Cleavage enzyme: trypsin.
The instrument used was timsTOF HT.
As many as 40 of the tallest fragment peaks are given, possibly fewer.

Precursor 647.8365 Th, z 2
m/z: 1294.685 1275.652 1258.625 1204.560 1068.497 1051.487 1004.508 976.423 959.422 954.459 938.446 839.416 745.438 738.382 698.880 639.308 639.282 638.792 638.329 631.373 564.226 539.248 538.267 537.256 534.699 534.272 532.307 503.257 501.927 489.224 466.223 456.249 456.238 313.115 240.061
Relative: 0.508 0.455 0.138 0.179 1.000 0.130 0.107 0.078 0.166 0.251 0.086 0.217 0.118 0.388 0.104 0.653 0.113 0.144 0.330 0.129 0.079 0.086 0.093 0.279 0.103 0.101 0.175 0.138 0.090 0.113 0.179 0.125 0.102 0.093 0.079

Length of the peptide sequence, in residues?
The peptide is 11 residues long.

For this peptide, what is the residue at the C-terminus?
Residue: arginine (R).

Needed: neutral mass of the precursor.
From (m/z − 1.00728) × 2 we get 1293.658 Da.

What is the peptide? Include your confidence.
LLNDTVTAYER - 99%

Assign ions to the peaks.
456.249 (b4+), 538.267 (y4+), 639.308 (y5+), 738.382 (y6+), 839.416 (y7+), 954.459 (y8+), 1051.487 (y9-NH3+), 1068.497 (y9+)

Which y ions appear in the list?
y4, y5, y6, y7, y8 and y9.

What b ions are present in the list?
b4.

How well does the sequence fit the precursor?
m/z calculated: 647.8355. Resulting error: +1.5 ppm.